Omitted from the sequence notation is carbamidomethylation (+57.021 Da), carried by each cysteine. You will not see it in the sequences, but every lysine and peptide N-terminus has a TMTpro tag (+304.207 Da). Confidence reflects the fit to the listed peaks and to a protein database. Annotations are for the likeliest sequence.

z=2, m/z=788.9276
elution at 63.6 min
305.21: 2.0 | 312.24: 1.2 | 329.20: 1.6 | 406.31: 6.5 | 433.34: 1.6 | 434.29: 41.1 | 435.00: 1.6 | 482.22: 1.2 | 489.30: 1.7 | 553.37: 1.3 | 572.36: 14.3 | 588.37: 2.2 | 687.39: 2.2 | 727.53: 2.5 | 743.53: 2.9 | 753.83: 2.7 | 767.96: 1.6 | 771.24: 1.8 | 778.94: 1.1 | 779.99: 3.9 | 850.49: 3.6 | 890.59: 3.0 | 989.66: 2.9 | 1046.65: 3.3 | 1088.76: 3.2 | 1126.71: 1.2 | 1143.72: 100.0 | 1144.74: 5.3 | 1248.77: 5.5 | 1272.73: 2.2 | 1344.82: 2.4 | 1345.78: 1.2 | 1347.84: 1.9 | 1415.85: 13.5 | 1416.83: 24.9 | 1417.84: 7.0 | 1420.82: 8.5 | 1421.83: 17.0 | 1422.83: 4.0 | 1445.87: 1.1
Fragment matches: 489.30 is y4, 588.37 is y5 +V, 687.39 is y6 +V, 850.49 is y7 +Y, 1046.65 is y9 +PV, 1143.72 is y10 +P, 572.36 is y10^2, 434.29 is b1 +E, 727.53 is b4 +PPV, 890.59 is b5 +Y, 989.66 is b6 +V, 1088.76 is b7 +V, 1248.77 is b8 +C, 406.31 is a1, 779.99 is parent-18^2, 1144.74 is y10+i
Top candidate: EPPVYVVCPGR [confident]
Modified residues: only the fixed ones
Elemental formula: C65[13C]7H114N16[15N]2O19S
Share of listed intensity explained: 66%
Bond coverage: 7 of 10
Protein match: Phenylalanine--tRNA ligase alpha subunit (pheS, A0A5P2AYF8)
Organism: Streptomyces venezuelae
Neutral mass: 1575.841 Da

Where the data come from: Species: Streptomyces venezuelae. The study asks how the response regulator MtrA controls development in Streptomyces venezuelae, whose deletion mutant is bald on R2YE but sporulates on MYM agar. Wild-type and mtrA deletion strains were grown on MYM or R2YE (without glucose) agar and compared by TMT-multiplexed proteomics. Experimental condition: strain: NRRL B-65442; material: mycelium from agar colonies; time: 5 days; mixed channels: wild type and mtrA deletion, each on MYM agar and R2YE agar; genome: NZ_CP018074.1. Proteins were cut into peptides with trypsin. Acquisition details: instrument Orbitrap Eclipse, fragmentation CID. The fragment scans are low resolution (about ±0.5 m/z).